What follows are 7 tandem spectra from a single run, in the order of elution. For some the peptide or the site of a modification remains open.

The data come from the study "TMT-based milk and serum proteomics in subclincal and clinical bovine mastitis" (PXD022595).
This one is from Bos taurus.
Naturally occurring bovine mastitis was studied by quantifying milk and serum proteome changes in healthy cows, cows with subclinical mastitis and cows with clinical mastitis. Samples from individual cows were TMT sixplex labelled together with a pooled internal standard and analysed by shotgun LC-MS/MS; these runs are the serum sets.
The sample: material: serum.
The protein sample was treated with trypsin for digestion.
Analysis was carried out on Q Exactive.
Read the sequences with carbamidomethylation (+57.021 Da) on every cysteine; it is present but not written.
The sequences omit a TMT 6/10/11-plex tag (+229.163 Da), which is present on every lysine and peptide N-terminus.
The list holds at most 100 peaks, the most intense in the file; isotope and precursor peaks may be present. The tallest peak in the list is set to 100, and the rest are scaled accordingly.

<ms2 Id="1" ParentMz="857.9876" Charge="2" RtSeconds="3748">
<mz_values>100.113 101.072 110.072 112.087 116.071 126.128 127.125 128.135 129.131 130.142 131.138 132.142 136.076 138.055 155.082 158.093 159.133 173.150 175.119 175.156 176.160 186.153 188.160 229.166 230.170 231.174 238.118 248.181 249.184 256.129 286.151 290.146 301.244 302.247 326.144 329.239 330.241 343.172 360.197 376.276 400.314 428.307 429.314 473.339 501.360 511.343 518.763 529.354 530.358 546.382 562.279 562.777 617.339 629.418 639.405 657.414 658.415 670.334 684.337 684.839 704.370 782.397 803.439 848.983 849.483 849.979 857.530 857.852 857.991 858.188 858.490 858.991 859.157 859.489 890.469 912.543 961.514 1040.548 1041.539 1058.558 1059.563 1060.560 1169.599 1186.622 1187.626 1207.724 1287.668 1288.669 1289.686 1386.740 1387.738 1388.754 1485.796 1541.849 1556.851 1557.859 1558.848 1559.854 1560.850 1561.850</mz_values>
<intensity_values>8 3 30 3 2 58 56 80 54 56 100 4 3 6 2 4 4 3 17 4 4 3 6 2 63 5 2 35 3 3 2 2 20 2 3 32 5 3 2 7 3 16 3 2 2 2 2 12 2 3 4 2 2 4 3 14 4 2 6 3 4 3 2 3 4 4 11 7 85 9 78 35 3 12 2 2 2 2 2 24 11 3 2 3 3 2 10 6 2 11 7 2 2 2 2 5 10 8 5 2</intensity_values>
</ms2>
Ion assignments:
y(1)+ 175.119
y(3)+ 360.197
y(6)+ 617.339
y(7)+ 704.370
y(8)+ 803.439
y(9)+ 890.469
y(14)+ 1386.740
b(1)+ 329.239
b(7)+ 912.543
y(1)-NH3+ 158.093
y(2)-NH3+ 286.151
y(3)-NH3+ 343.172
a(1)+ 301.244
precursor-H2O++ 848.983
precursor-NH3++ 849.483
precursor++ 857.991
imm(Q) 101.072
imm(R-NH3) 112.087
tag ion 230.170
tag reporter 126.128
tag reporter 127.125
tag reporter 128.135
tag reporter 129.131
tag reporter 130.142
tag reporter 131.138
tag reporter isotope 132.142
tag ion isotope 231.174
a(1)+ isotope 302.247
b(1)+ isotope 330.241
precursor-NH3++ isotope 849.979
precursor++ isotope 858.490
precursor++ 2nd isotope 858.991
precursor++ 3rd isotope 859.489
y(14)+ isotope 1387.738
Matches:
* VLAQPSSVSGSLGQR (confident)
Monoisotopic mass: 1713.9576 Da; Precursor error: +1.8 ppm; From protein: Ig lamda chain variable region (A0A6B9SBM1); Order not fixed by the main ion series: L2-S6, G10-L12, G13-Q14

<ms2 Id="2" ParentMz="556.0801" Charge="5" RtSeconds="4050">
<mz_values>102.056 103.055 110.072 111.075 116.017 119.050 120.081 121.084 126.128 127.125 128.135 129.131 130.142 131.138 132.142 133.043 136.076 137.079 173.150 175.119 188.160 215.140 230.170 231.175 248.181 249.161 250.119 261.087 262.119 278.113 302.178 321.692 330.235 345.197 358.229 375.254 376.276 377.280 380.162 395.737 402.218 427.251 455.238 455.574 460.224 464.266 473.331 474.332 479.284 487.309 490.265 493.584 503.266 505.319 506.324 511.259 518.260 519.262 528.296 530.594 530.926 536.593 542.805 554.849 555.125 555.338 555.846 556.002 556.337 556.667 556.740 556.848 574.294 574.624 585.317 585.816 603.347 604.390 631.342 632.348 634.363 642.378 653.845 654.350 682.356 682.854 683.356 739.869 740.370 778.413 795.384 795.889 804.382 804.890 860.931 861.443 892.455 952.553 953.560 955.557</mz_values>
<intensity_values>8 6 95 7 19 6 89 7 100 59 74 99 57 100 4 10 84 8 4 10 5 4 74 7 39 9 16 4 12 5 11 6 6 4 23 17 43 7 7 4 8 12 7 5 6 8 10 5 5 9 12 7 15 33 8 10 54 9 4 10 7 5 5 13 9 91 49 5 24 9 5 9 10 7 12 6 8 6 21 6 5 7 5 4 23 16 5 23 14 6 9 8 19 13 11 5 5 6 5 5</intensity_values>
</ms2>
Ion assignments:
y(1)+ 376.276
y(2)+ 505.319
y(3)+ 634.363
y(4)++ 395.737
y(5)++ 464.266
y(6)++ 528.296
y(7)++ 585.317
y(8)++ 653.845
y(9)++ 682.356
y(9)+++ 455.238
y(10)++ 739.869
y(10)+++ 493.584
y(11)++ 804.382
y(11)+++ 536.593
y(12)++ 860.931
y(12)+++ 574.294
b(1)+ 358.229
b(2)+ 518.260
b(3)+ 631.342
b(4)+ 778.413
b(5)+ 892.455
y(2)-H2O+ 487.309
y(11)-H2O++ 795.384
a(1)+ 330.235
a(2)+ 490.265
a(3)+ 603.347
internal NY-CO 250.119
internal FN 262.119
internal NY 278.113
imm(E) 102.056
imm(H) 110.072
imm(F) 120.081
imm(C(cam)) 133.043
imm(Y) 136.076
tag ion 230.170
tag reporter 126.128
tag reporter 127.125
tag reporter 128.135
tag reporter 129.131
tag reporter 130.142
tag reporter 131.138
imm(H) isotope 111.075
imm(F) isotope 121.084
tag reporter isotope 132.142
imm(Y) isotope 137.079
tag ion isotope 231.175
y(1)+ isotope 377.280
y(9)+++ isotope 455.574
y(2)+ isotope 506.324
b(2)+ isotope 519.262
y(12)+++ isotope 574.624
y(7)++ isotope 585.816
b(3)+ isotope 632.348
y(8)++ isotope 654.350
y(9)++ isotope 682.854
y(9)++ 2nd isotope 683.356
y(10)++ isotope 740.370
y(11)-H2O++ isotope 795.889
y(11)++ isotope 804.890
Matches:
* QCIFNYLEN[Deamidated]GHNQHREEK with an M+1 precursor (fairly confident)
Monoisotopic mass: 2774.3600 Da; From protein: Complement factor H (CFH, A0AAA9TIA3); Order not fixed by the main ion series: none

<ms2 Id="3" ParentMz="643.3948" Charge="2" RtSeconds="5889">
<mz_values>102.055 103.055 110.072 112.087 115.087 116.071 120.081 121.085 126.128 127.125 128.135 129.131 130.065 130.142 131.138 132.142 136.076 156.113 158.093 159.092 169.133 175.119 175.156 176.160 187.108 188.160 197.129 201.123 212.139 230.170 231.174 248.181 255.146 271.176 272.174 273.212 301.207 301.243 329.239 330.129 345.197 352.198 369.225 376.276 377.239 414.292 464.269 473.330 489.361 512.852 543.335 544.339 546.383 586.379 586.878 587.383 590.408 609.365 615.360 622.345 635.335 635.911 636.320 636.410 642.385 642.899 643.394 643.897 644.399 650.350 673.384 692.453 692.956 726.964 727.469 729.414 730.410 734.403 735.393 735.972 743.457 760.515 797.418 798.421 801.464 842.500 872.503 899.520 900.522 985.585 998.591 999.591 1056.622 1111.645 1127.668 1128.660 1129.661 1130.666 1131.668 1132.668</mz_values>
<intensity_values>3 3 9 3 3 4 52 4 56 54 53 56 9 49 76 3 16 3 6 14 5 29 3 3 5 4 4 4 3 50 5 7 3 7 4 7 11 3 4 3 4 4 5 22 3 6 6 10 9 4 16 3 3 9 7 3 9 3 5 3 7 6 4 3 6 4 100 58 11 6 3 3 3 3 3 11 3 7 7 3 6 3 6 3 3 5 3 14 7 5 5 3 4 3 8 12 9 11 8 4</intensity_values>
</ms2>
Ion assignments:
y(1)+ 175.119
y(6)+ 743.457
y(7)+ 872.503
y(8)+ 985.585
b(1)+ 301.207
b(2)+ 414.292
b(3)+ 543.335
b(4)+ 729.414
b(5)+ 842.500
b(6)+ 899.520
b(7)+ 998.591
y(1)-NH3+ 158.093
y(2)-NH3+ 271.176
a(1)+ 273.212
precursor++ 643.394
imm(E) 102.055
imm(R-NH3) 112.087
imm(W) 159.092
tag ion 230.170
tag reporter 126.128
tag reporter 127.125
tag reporter 128.135
tag reporter 129.131
tag reporter 130.142
tag reporter 131.138
tag reporter isotope 132.142
tag ion isotope 231.174
b(3)+ isotope 544.339
precursor++ isotope 643.897
precursor++ 2nd isotope 644.399
b(6)+ isotope 900.522
b(7)+ isotope 999.591
Matches:
* ALEWLGVIR (leaning)

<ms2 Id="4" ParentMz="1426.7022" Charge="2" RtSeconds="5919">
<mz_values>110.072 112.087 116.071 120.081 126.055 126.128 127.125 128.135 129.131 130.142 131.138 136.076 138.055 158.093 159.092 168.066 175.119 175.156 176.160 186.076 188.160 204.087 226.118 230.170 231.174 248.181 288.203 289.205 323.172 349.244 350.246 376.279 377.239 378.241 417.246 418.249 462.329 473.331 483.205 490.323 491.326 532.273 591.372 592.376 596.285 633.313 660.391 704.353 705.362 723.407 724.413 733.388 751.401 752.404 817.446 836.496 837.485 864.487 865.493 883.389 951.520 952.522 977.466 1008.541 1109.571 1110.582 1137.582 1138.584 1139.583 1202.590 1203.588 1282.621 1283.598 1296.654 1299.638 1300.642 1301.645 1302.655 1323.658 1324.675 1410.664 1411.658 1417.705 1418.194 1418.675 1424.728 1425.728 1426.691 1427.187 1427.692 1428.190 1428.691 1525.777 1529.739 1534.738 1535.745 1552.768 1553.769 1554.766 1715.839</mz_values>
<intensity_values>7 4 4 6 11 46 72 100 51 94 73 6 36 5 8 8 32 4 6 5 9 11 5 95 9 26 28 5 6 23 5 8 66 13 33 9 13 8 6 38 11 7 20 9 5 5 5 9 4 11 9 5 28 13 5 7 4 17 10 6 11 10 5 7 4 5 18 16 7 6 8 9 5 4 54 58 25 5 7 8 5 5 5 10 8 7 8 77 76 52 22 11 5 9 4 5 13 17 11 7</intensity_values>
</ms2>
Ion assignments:
y(1)+ 175.119
y(2)+ 288.203
y(3)+ 417.246
y(4)+ 532.273
y(6)+ 704.353
y(7)+ 817.446
y(8)+ 977.466
y(10)+ 1202.590
y(11)+ 1299.638
b(1)+ 377.239
b(2)+ 490.323
b(3)+ 591.372
b(4)+ 751.401
b(5)+ 864.487
b(6)+ 951.520
b(7)+ 1008.541
b(8)+ 1137.582
b(9)+ 1323.658
b(11)+ 1552.768
y(1)-NH3+ 158.093
y(11)-NH3+ 1282.621
y(12)-NH3+ 1410.664
b(4)-H2O+ 733.388
b(11)-NH3+ 1535.745
a(1)+ 349.244
a(2)+ 462.329
a(4)+ 723.407
a(5)+ 836.496
internal QP 226.118
internal QPP 323.172
internal PPQC 483.205
internal PPQCI 596.285
imm(R-NH3) 112.087
imm(F) 120.081
imm(W) 159.092
tag ion 230.170
tag reporter 126.128
tag reporter 127.125
tag reporter 128.135
tag reporter 129.131
tag reporter 130.142
tag reporter 131.138
tag ion isotope 231.174
y(2)+ isotope 289.205
a(1)+ isotope 350.246
b(1)+ isotope 378.241
y(3)+ isotope 418.249
b(2)+ isotope 491.326
b(3)+ isotope 592.376
y(6)+ isotope 705.362
a(4)+ isotope 724.413
b(4)+ isotope 752.404
b(5)+ isotope 865.493
b(6)+ isotope 952.522
b(8)+ isotope 1138.584
b(8)+ 2nd isotope 1139.583
y(10)+ isotope 1203.588
y(11)+ isotope 1300.642
y(11)+ 2nd isotope 1301.645
y(11)+ 3rd isotope 1302.655
y(12)-NH3+ isotope 1411.658
b(11)+ isotope 1553.769
b(11)+ 2nd isotope 1554.766
Matches:
* FITCISGEWTQPPQCIATDELR with an M+1 precursor (doubtful)
* FITCISGEWTQPPQ[Deamidated]CIATDELR (doubtful)
* FITCISGEWTQ[Deamidated]PPQCIATDELR (doubtful)

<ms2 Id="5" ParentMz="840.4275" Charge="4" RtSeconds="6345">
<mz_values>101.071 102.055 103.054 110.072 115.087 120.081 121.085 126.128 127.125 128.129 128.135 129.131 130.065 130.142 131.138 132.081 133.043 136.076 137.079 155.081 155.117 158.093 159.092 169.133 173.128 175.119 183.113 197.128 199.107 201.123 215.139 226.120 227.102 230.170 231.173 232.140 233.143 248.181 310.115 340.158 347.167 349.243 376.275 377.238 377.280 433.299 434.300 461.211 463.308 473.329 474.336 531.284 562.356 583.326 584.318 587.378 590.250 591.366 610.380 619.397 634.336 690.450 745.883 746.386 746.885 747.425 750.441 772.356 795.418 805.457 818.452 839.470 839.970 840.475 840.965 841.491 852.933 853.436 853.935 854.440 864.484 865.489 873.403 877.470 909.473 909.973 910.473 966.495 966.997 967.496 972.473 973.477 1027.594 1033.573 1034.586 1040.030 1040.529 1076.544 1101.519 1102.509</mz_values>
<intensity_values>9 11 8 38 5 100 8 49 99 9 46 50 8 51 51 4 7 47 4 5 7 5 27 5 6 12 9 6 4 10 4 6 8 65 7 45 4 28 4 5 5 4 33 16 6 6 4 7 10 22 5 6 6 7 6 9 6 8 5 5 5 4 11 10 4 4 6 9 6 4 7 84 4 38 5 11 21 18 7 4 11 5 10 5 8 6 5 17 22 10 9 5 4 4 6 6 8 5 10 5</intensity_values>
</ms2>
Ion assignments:
y(1)+ 175.119
y(2)+ 232.140
y(3)+ 347.167
y(4)+ 461.211
y(5)+ 590.250
b(1)+ 377.238
b(3)+ 587.378
b(4)+ 750.441
b(5)+ 864.484
b(7)+ 1034.586
b(11)++ 745.883
b(12)++ 795.418
b(13)++ 852.933
b(14)++ 909.473
b(15)++ 966.495
b(16)++ 1040.030
y(1)-NH3+ 158.093
y(7)-H2O+ 772.356
y(8)-CH4SO+ 873.403
y(9)-CH4SO+ 972.473
y(10)-CH4SO+ 1101.519
a(1)+ 349.243
internal SL-CO 173.128
internal SL-H2O 183.113
internal SL 201.123
internal GHD 310.115
imm(E) 102.055
imm(H) 110.072
imm(F) 120.081
imm(Y) 136.076
tag ion 230.170
tag reporter 126.128
tag reporter 127.125
tag reporter 128.129
tag reporter 128.135
tag reporter 129.131
tag reporter 130.142
tag reporter 131.138
imm(F) isotope 121.085
imm(Y) isotope 137.079
tag ion isotope 231.173
y(2)+ isotope 233.143
b(11)++ isotope 746.386
b(11)++ 2nd isotope 746.885
b(13)++ isotope 853.436
b(13)++ 2nd isotope 853.935
b(13)++ 3rd isotope 854.440
b(5)+ isotope 865.489
b(14)++ isotope 909.973
b(14)++ 2nd isotope 910.473
b(15)++ isotope 966.997
b(15)++ 2nd isotope 967.496
y(9)-CH4SO+ isotope 973.477
b(16)++ isotope 1040.529
Matches:
* FPLYNLGFGHDVDLNFLEVM[Oxidation]SLENN[Deamidated]GR with an M+2 precursor (fairly confident)
Monoisotopic mass: 3355.6386 Da; From protein: Inter-alpha-trypsin inhibitor heavy chain H1 (ITIH1, Q0VCM5); Order not fixed by the main ion series: P2-L3, L6-G7, F8-D11, L17-L22

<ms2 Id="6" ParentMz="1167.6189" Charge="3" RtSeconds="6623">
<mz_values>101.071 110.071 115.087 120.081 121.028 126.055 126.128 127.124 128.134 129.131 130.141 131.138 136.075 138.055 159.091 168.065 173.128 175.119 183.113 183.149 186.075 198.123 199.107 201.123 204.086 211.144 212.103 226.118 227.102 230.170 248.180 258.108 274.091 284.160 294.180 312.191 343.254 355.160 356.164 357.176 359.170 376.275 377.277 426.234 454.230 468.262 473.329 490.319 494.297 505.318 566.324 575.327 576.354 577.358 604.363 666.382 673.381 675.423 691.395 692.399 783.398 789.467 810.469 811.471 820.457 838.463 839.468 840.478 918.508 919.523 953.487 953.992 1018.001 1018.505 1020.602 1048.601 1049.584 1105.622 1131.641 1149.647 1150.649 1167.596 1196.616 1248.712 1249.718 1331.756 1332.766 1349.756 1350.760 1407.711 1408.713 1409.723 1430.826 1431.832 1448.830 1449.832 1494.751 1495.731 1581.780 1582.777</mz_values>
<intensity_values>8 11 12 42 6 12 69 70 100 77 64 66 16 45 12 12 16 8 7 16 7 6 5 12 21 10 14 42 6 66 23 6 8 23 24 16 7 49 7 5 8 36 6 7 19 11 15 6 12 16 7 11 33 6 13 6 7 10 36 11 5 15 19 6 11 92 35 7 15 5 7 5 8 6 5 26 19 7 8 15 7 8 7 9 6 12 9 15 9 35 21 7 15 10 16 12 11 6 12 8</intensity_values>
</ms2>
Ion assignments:
y(1)+ 376.275
y(2)+ 505.318
y(3)+ 576.354
y(4)+ 675.423
y(5)+ 789.467
y(6)+ 918.508
y(8)+ 1196.616
y(10)+ 1407.711
y(11)+ 1494.751
y(12)+ 1581.780
b(1)+ 343.254
b(2)+ 490.319
b(3)+ 604.363
b(4)+ 691.395
b(5)+ 838.463
b(7)+ 1048.601
b(8)+ 1149.647
b(9)+ 1248.712
b(10)+ 1349.756
b(11)+ 1448.830
b(4)-H2O+ 673.381
b(5)-H2O+ 820.457
b(8)-H2O+ 1131.641
b(10)-H2O+ 1331.756
b(11)-H2O+ 1430.826
a(5)+ 810.469
a(7)+ 1020.602
internal TV-CO 173.128
internal TV-H2O 183.113
internal PI-CO 183.149
internal TV 201.123
internal PI 211.144
internal PN 212.103
internal QE 258.108
internal PIT-H2O 294.180
internal PIT 312.191
internal QEV 357.176
internal PNF 359.170
imm(Q) 101.071
imm(F) 120.081
tag ion 230.170
tag reporter 126.128
tag reporter 127.124
tag reporter 128.134
tag reporter 129.131
tag reporter 130.141
tag reporter 131.138
y(1)+ isotope 377.277
y(3)+ isotope 577.358
b(4)+ isotope 692.399
a(5)+ isotope 811.471
b(5)+ isotope 839.468
b(5)+ 2nd isotope 840.478
b(8)+ isotope 1150.649
b(9)+ isotope 1249.718
b(10)-H2O+ isotope 1332.766
b(10)+ isotope 1350.760
y(10)+ isotope 1408.713
y(10)+ 2nd isotope 1409.723
b(11)-H2O+ isotope 1431.832
b(11)+ isotope 1449.832
y(12)+ isotope 1582.777
Matches:
* LFNSFPITVTVP[Oxidation]QEVSSPNFMENVAEK with an M+2 precursor (confident)
Monoisotopic mass: 3497.8158 Da; From protein: Clusterin (CLU, P17697); Order not fixed by the main ion series: P6-I7, P12-V15, P18-N19, F20-M21

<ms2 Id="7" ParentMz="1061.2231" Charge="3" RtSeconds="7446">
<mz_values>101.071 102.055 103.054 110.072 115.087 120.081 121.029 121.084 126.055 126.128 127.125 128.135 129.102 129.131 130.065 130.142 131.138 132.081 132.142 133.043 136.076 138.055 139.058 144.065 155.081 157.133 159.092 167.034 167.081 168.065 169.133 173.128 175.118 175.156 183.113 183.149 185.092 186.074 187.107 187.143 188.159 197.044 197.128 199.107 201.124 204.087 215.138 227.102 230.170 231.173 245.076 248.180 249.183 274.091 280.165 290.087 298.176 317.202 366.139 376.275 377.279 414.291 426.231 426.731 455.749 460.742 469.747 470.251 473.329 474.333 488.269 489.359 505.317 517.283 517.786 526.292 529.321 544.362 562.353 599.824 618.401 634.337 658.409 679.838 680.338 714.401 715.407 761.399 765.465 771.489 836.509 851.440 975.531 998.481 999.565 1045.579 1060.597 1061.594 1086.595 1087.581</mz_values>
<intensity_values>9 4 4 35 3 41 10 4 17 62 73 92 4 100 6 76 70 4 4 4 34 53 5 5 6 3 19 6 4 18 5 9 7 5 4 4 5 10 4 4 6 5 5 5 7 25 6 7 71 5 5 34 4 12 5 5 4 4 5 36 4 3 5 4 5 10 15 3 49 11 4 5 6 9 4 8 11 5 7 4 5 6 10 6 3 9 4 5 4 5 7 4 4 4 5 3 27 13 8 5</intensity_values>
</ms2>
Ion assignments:
y(1)+ 376.275
y(2)+ 505.317
y(3)+ 618.401
y(4)+ 765.465
y(5)+ 836.509
y(6)+ 999.565
y(7)+ 1086.595
b(2)+ 414.291
b(3)+ 529.321
b(5)+ 714.401
b(6)++ 426.231
b(7)++ 469.747
b(8)++ 526.292
b(9)++ 599.824
b(10)++ 679.838
b(7)-H2O++ 460.742
b(8)-H2O++ 517.283
imm(Q) 101.071
imm(E) 102.055
imm(H) 110.072
imm(F) 120.081
imm(C(cam)) 133.043
imm(Y) 136.076
tag ion 230.170
tag reporter 126.128
tag reporter 127.125
tag reporter 128.135
tag reporter 129.131
tag reporter 130.142
tag reporter 131.138
imm(F) isotope 121.084
tag reporter isotope 132.142
tag ion isotope 231.173
y(1)+ isotope 377.279
b(6)++ isotope 426.731
b(7)++ isotope 470.251
b(8)-H2O++ isotope 517.786
b(10)++ isotope 680.338
b(5)+ isotope 715.407
Matches:
* AIN[Deamidated]GQHSLFCLGFGFDVSYAFLEK with an M+2 precursor (leaning)